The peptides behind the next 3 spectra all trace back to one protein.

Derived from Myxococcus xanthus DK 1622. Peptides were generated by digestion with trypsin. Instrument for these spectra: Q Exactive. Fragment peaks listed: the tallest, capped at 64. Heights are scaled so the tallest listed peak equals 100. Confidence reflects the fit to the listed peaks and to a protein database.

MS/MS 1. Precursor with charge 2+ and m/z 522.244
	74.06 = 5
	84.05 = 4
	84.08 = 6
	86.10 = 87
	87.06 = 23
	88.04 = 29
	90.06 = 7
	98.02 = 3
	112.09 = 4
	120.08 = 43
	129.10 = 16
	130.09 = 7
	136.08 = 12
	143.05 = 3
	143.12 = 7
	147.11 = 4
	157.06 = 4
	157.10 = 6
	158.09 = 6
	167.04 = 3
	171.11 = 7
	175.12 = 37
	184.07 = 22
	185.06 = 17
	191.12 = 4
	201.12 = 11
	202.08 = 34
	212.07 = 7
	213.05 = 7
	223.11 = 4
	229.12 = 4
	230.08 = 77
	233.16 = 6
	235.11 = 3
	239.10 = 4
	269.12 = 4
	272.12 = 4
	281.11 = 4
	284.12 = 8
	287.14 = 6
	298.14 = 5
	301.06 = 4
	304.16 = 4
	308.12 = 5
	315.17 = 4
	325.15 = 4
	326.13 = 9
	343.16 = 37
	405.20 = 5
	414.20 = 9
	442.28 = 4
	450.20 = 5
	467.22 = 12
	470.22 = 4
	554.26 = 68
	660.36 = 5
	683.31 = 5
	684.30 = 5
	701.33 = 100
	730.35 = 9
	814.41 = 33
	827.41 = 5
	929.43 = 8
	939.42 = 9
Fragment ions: imm E-H2O 84.05 | imm L/I 86.10 | a1 87.06 | imm D 88.04 | imm R-NH3 112.09 | imm F 120.08 | imm Y 136.08 | y1-NH3 158.09 | y1 175.12 | int(DL-CO) 201.12 | a2 202.08 | b2-H2O 212.07 | b2-NH3 213.05 | int(DL) 229.12 | b2 230.08 | int(FS) 235.11 | y2-NH3 287.14 | y2 304.16 | a3 315.17 | b3-H2O 325.15 | b3-NH3 326.13 | b3 343.16 | y3-NH3 450.20 | y3 467.22 | y4 554.26 | y5-H2O 683.31 | y5-NH3 684.30 | y5 701.33 | y6 814.41 | y7 929.43
Likeliest peptide: NDLFSYER
P(correct): 0.99
Lower-ranked matches: nothing close

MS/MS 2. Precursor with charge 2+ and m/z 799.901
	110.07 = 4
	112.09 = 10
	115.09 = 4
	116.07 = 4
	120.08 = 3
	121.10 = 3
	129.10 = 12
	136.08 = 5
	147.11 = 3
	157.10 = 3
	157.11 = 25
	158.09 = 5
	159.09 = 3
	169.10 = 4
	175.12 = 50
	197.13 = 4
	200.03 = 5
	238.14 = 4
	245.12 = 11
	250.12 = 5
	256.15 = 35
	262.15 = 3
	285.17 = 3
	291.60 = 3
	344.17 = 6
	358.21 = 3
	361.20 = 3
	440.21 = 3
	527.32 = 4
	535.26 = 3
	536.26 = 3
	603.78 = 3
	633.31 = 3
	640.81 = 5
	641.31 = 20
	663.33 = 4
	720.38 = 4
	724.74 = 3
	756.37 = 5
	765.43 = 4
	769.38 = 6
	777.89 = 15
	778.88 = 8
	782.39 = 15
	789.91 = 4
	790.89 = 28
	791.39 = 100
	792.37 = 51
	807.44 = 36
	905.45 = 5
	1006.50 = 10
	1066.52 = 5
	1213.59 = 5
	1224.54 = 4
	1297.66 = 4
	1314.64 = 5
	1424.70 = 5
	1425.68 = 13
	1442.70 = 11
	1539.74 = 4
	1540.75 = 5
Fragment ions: imm R-NH3 112.09 | imm F 120.08 | y1-H2O 157.11 | y1-NH3 158.09 | y1 175.12 | y2-NH3 245.12 | y2 262.15 | b2 285.17 | a3 358.21 | b11-H2O++ 603.78 | prec-H2O++ 790.89 | prec-NH3++ 791.39 | b7 792.37 | y7 807.44 | b8 905.45 | b9 1006.50 | y10 1066.52 | y11 1213.59 | b11 1224.54 | y12 1314.64 | b13 1424.70 | y13-NH3 1425.68 | y13 1442.70
Likeliest peptide: RQTFGSDLTMSLSR
P(correct): 0.99
Lower-ranked matches: nothing close

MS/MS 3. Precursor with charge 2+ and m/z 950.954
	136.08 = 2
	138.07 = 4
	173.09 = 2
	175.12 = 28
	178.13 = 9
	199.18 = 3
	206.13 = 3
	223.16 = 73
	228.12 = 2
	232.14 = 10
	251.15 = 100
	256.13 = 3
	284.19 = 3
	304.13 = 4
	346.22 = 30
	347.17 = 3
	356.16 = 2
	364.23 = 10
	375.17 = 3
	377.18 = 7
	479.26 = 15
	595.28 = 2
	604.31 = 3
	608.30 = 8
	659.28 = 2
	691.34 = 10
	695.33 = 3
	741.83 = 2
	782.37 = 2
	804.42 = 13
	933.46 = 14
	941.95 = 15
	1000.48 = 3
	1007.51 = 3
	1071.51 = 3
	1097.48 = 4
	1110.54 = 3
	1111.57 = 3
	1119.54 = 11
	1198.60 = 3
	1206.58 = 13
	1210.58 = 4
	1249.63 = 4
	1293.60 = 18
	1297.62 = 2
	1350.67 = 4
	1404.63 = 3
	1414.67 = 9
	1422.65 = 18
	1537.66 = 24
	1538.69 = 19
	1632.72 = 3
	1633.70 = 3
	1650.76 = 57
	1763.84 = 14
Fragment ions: y1 175.12 | a2 223.16 | b2 251.15 | b3-H2O 346.22 | b3 364.23 | y3 377.18 | b4 479.26 | y10-NH3++ 595.28 | y5 604.31 | b5 608.30 | y6 691.34 | b6 695.33 | b7 782.37 | y7 804.42 | y8 933.46 | prec-H2O++ 941.95 | b9 1097.48 | y9 1119.54 | y10 1206.58 | b10 1210.58 | y11 1293.60 | b11 1297.62 | y12-H2O 1404.63 | y12 1422.65 | y13 1537.66 | y14 1650.76 | y15 1763.84
Likeliest peptide: HLLDESSWELSNISDR
P(correct): 0.99
Lower-ranked matches: nothing close
Apparently also in the isolation window: TAMALTGNAALLDSSYM(+15.99)R, charge 2, m/z 951.46; its peaks: b2 173.09 | b3 304.13 | b4 375.17 | y5 659.28 | y8 1000.48 | y9 1071.51 | y13 1414.67

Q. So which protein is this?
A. Terpene synthase (MXAN_6247, Q1CYZ7).

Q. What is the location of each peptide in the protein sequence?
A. HLLDESSWELSNISDR (167-182), NDLFSYER (240-247), RQTFGSDLTMSLSR (573-586).

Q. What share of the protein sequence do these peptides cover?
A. They cover 5% of the protein, 38 of its 755 residues.